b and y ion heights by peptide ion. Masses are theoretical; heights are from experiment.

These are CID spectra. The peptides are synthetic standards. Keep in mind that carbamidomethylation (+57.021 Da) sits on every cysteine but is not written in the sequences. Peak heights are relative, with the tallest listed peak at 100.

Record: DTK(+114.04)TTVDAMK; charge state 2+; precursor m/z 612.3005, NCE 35
504.26 <100.00>[y8(2+)] 765.38 <87.99>[y7] 554.79 <50.98>[y9(2+)] 459.22 <37.99>[b3] 664.33 <36.01>[y6] 464.22 <27.00>[y4]
349.19 <15.00>[y3] 560.27 <13.00>[b4] 563.29 <12.00>[y5] 760.38 <9.00>[b6] 1077.49 <9.00>[b9] 875.41 <8.00>[b7]
1007.52 <7.00>[y8] 278.15 <5.00>[y2] 946.45 <4.00>[b8] 661.32 <2.00>[b5] 217.08 <1.00>[b2]

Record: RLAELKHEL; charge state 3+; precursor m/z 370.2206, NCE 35
320.19 <100.00>[y5(2+)] 470.27 <52.00>[b4] 489.28 <43.99>[b8(2+)] 424.76 <17.00>[b7(2+)] 526.30 <9.00>[y4] 711.45 <7.00>[b6]
341.23 <6.00>[b3] 132.10 <4.00>[y1] 398.20 <4.00>[y3] 583.36 <2.00>[b5] 261.14 <1.00>[y2] 263.65 <1.00>[y4(2+)]
270.19 <1.00>[b2] 639.38 <1.00>[y5]

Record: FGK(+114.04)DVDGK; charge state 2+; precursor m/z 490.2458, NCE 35
776.36 <100.00>[b6] 204.13 <75.00>[y2] 533.26 <42.99>[y5] 388.68 <40.99>[b6(2+)] 447.24 <39.99>[b3] 418.23 <37.99>[y4]
562.26 <31.01>[b4] 319.16 <25.00>[y3] 416.71 <23.00>[y7(2+)] 661.33 <22.00>[b5] 775.39 <22.00>[y6] 832.42 <21.00>[y7]
833.38 <14.00>[b7] 205.10 <12.00>[b2] 147.11 <2.00>[y1] 331.17 <2.00>[b5(2+)] 267.13 <1.00>[y5(2+)]

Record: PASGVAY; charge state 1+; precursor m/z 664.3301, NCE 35
483.26 <100.00>[b6] 412.22 <98.00>[b5] 313.15 <23.00>[b4] 496.24 <13.00>[y5] 256.13 <12.00>[b3] 253.12 <5.00>[y2]
567.28 <2.00>[y6] 409.21 <1.00>[y4]

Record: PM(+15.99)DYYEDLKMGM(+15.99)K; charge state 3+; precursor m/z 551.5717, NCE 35
362.20 <100.00>[y6(2+)] 704.81 <59.38>[y11(2+)] 930.32 <53.12>[b7] 482.21 <43.75>[y4] 778.33 <28.12>[y12(2+)] 523.19 <21.88>[b4]
419.71 <18.75>[y7(2+)] 610.31 <15.62>[y5] 647.30 <15.62>[y10(2+)] 686.25 <15.62>[b5] 815.29 <12.50>[b6] 245.10 <9.38>[b2]
305.66 <9.38>[y5(2+)] 351.17 <9.38>[y3] 360.12 <9.38>[b3] 838.42 <9.38>[y7] 484.23 <6.25>[y8(2+)] 565.76 <6.25>[y9(2+)]
723.39 <6.25>[y6] 1043.40 <6.25>[b8]

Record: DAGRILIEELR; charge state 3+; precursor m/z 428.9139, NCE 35
549.84 <100.00>[y9(2+)] 546.29 <62.99>[y4] 313.68 <33.01>[b6(2+)] 370.23 <31.01>[b7(2+)] 626.36 <30.00>[b6] 659.37 <28.00>[y5]
417.25 <26.00>[y3] 330.19 <20.00>[y5(2+)] 187.07 <12.00>[b2] 288.20 <7.00>[y2] 513.28 <7.00>[b5] 739.45 <7.00>[b7]
175.12 <6.00>[y1] 273.65 <5.00>[y4(2+)] 499.27 <5.00>[b9(2+)] 386.73 <2.00>[y6(2+)] 400.19 <2.00>[b4] 521.32 <2.00>[y8(2+)]
585.35 <2.00>[y10(2+)] 200.60 <1.00>[b4(2+)] 257.14 <1.00>[b5(2+)]

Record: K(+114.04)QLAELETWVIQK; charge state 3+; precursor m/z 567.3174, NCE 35
555.32 <100.00>[b4] 777.42 <38.99>[b12(2+)] 463.75 <18.01>[b7(2+)] 656.85 <18.01>[b10(2+)] 713.39 <18.01>[b11(2+)] 514.27 <17.00>[b8(2+)]
399.23 <14.00>[b6(2+)] 607.31 <14.00>[b9(2+)] 684.37 <14.00>[b5] 774.45 <14.00>[y6] 797.45 <14.00>[b6] 673.40 <13.00>[y5]
387.73 <12.00>[y6(2+)] 484.29 <12.00>[b3] 388.26 <11.00>[y3] 487.32 <9.00>[y4] 371.20 <7.00>[b2] 665.37 <7.00>[y11(2+)]
508.79 <5.00>[y8(2+)] 275.17 <4.00>[y2] 926.49 <4.00>[b7] 608.83 <3.00>[y10(2+)] 729.40 <3.00>[y12(2+)] 903.49 <3.00>[y7]
342.69 <2.00>[b5(2+)] 452.25 <2.00>[y7(2+)] 1027.54 <2.00>[b8] 244.17 <1.00>[y4(2+)] 337.21 <1.00>[y5(2+)]

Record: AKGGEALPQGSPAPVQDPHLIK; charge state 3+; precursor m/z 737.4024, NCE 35
607.39 <100.00>[y5] 1046.60 <91.02>[y9] 792.43 <83.01>[y15(2+)] 523.80 <71.00>[y9(2+)] 996.51 <62.01>[b11] 627.35 <58.98>[b7]
1164.60 <39.99>[b13] 582.80 <30.00>[b13(2+)] 1032.55 <25.00>[b21(2+)] 1214.69 <25.00>[y11] 850.48 <24.00>[y7] 802.41 <22.00>[b17(2+)]
1006.03 <21.00>[y20(2+)] 498.76 <17.00>[b11(2+)] 722.42 <15.00>[y6] 977.52 <15.00>[y19(2+)] 852.46 <13.00>[b9] 976.01 <13.00>[b20(2+)]
679.88 <10.00>[y13(2+)] 680.86 <10.00>[b15(2+)] 651.36 <9.00>[y12(2+)] 949.55 <8.00>[y8] 1117.64 <8.00>[y10] 848.97 <7.00>[y16(2+)]
724.40 <6.00>[b8] 909.48 <6.00>[b10] 443.22 <5.00>[b5] 514.26 <5.00>[b6] 547.29 <5.00>[b12(2+)] 559.32 <5.00>[y10(2+)]
919.46 <5.00>[b19(2+)] 373.28 <4.00>[y3] 455.24 <4.00>[b10(2+)] 884.49 <4.00>[y17(2+)] 425.74 <3.00>[y7(2+)] 426.73 <3.00>[b9(2+)]
510.34 <3.00>[y4] 260.20 <2.00>[y2] 475.28 <2.00>[y8(2+)] 631.33 <2.00>[b14(2+)] 1358.74 <2.00>[y13] 949.01 <1.00>[y18(2+)]
1070.08 <1.00>[y21(2+)] 1360.72 <1.00>[b15]

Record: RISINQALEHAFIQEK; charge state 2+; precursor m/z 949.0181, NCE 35
870.97 <100.00>[y15(2+)] 814.43 <40.99>[y14(2+)] 872.46 <22.00>[y7] 664.37 <13.00>[y5] 735.40 <10.00>[y6] 517.30 <9.00>[y4]
1185.63 <9.00>[y10] 1380.74 <9.00>[b12] 1493.82 <9.00>[b13] 875.97 <7.00>[b15(2+)] 1427.73 <7.00>[y12] 404.21 <6.00>[y3]
714.37 <6.00>[y12(2+)] 770.91 <6.00>[y13(2+)] 1114.59 <6.00>[y9] 1233.67 <6.00>[b11] 1621.88 <5.00>[b14] 811.44 <4.00>[b14(2+)]
896.53 <4.00>[b8] 1001.51 <4.00>[y8] 1162.63 <4.00>[b10] 747.41 <3.00>[b13(2+)] 1313.68 <3.00>[y11] 1627.84 <3.00>[y14]
276.16 <2.00>[y2] 1025.57 <1.00>[b9] 1540.81 <1.00>[y13] 1750.92 <1.00>[b15]

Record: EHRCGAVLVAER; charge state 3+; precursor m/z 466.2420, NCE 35
474.27 <100.00>[y4] 587.35 <86.57>[y5] 375.20 <71.63>[y3] 405.69 <34.33>[b7(2+)] 294.18 <20.90>[y5(2+)] 511.76 <17.91>[b9(2+)]
565.81 <17.91>[y10(2+)] 356.15 <14.93>[b6(2+)] 686.42 <13.43>[y6] 304.16 <11.94>[y2] 423.21 <10.45>[b3] 175.12 <7.46>[y1]
343.71 <7.46>[y6(2+)] 547.28 <7.46>[b10(2+)] 237.64 <4.48>[y4(2+)] 611.80 <4.48>[b11(2+)] 634.34 <4.48>[y11(2+)] 711.30 <4.48>[b6]
810.37 <4.48>[b7] 267.11 <2.98>[b2] 407.74 <2.98>[y8(2+)] 292.12 <1.49>[b4(2+)] 379.23 <1.49>[y7(2+)] 487.76 <1.49>[y9(2+)]

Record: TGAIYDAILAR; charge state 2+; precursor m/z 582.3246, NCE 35
821.45 <100.00>[y7] 658.39 <30.00>[y6] 230.11 <21.00>[b3] 343.20 <18.01>[b4] 934.54 <18.01>[y8] 359.24 <15.00>[y3]
506.26 <10.00>[b5] 543.36 <10.00>[y5] 805.41 <10.00>[b8] 472.32 <9.00>[y4] 246.16 <8.00>[y2] 918.49 <8.00>[b9]
621.29 <5.00>[b6] 692.33 <5.00>[b7] 1005.57 <5.00>[y9] 503.29 <3.00>[y9(2+)] 989.53 <3.00>[b10] 467.77 <2.00>[y8(2+)]
175.12 <1.00>[y1]

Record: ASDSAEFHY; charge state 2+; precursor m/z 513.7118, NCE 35
868.35 <100.00>[y7] 595.25 <96.00>[y4] 666.29 <64.01>[y5] 753.32 <58.98>[y6] 466.21 <49.00>[y3] 432.17 <45.00>[b5]
845.34 <33.01>[b8] 361.14 <30.00>[b4] 434.68 <27.00>[y7(2+)] 478.19 <22.00>[y8(2+)] 561.22 <21.00>[b6] 423.17 <18.99>[b8(2+)]
274.10 <16.00>[b3] 319.14 <15.00>[y2] 159.08 <13.00>[b2] 182.08 <13.00>[y1] 708.28 <8.00>[b7] 955.38 <6.00>[y8]
298.13 <1.00>[y4(2+)]

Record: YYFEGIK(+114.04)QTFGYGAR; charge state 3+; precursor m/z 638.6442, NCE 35
794.40 <100.00>[y13(2+)] 523.26 <23.00>[y5] 571.29 <23.00>[y9(2+)] 773.35 <14.00>[b6] 670.33 <13.00>[y6] 720.87 <13.00>[y12(2+)]
327.13 <12.00>[b2] 656.34 <11.00>[y11(2+)] 771.38 <9.00>[y7] 627.83 <6.00>[y10(2+)] 603.24 <5.00>[b4] 466.24 <4.00>[y4]
474.20 <4.00>[b3] 875.93 <4.00>[y14(2+)] 303.18 <3.00>[y3] 450.22 <3.00>[y8(2+)] 899.44 <3.00>[y8] 1015.49 <3.00>[b7]
622.80 <2.00>[b9(2+)] 660.27 <2.00>[b5] 696.34 <2.00>[b10(2+)] 335.67 <1.00>[y6(2+)]

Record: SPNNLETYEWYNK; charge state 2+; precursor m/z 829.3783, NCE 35
1132.49 <100.00>[y8] 1003.45 <75.00>[y7] 610.30 <54.00>[y4] 902.40 <39.99>[y6] 739.34 <38.99>[y5] 1245.58 <30.00>[y9]
526.26 <24.00>[b5] 424.22 <20.00>[y3] 655.30 <17.00>[b6] 1359.62 <17.00>[y10] 785.86 <16.00>[y12(2+)] 1048.46 <16.00>[b9]
1234.54 <11.00>[b10] 1473.66 <10.00>[y11] 919.42 <8.00>[b8] 1397.60 <8.00>[b11] 413.18 <7.00>[b4] 737.34 <6.00>[y11(2+)]
756.35 <5.00>[b7] 1511.64 <5.00>[b12] 261.16 <4.00>[y2] 299.14 <2.00>[b3] 566.75 <1.00>[y8(2+)]